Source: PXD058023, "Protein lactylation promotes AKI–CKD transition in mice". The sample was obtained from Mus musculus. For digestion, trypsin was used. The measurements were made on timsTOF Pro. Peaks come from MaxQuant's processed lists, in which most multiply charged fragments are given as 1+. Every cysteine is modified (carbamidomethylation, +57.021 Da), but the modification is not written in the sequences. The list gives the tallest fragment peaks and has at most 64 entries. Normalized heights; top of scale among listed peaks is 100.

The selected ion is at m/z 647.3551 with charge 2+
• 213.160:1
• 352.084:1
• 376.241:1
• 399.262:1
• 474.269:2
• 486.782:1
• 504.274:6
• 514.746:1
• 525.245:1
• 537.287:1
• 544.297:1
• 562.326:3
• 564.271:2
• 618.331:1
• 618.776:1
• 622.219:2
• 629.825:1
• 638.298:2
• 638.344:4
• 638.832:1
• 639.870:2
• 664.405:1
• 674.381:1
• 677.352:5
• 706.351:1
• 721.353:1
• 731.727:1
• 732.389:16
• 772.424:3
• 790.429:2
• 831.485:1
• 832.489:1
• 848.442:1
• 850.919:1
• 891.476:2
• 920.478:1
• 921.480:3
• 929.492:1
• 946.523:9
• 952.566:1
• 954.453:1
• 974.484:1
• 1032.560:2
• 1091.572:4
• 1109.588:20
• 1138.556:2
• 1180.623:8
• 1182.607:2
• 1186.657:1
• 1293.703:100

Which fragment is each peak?
504.274: y4 | 732.389: y6 | 946.523: y7 | 1109.588: y8 | 1180.623: y9 | 562.326: b4 | 677.352: b5 | 790.429: b6 | 1032.560: b8 | 929.492: y7-NH3 | 1091.572: y8-H2O | 772.424: b6-H2O | 638.344: precursor-H2O++ | 1293.703: precursor | 564.271: int AYK(hib)D

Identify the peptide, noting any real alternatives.
LAYK(hib)DLEISR [strong, 90%]